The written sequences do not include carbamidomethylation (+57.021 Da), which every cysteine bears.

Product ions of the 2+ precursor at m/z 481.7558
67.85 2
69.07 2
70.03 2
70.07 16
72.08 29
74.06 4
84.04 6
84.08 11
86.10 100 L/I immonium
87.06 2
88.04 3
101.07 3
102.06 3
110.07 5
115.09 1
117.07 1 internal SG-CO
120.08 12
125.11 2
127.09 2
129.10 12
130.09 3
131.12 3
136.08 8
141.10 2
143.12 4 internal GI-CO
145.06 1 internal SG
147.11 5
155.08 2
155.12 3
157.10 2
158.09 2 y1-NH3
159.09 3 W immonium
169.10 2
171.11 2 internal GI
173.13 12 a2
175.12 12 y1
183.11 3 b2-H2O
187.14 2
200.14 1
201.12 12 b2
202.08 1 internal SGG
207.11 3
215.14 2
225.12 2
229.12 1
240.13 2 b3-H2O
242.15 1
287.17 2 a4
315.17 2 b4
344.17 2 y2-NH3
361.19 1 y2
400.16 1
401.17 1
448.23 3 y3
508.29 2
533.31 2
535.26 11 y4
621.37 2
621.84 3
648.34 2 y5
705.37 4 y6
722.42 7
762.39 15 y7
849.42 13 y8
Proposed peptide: LSGGISSWR (0.99)
Modified residues: none | Monoisotopic mass: 961.4981 Da | Cleavages seen: 8 of 8 | Residues whose order the peaks leave open: none

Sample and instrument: The digestion used trypsin. Peptides were fragmented with HCD and the spectra were recorded on Q Exactive.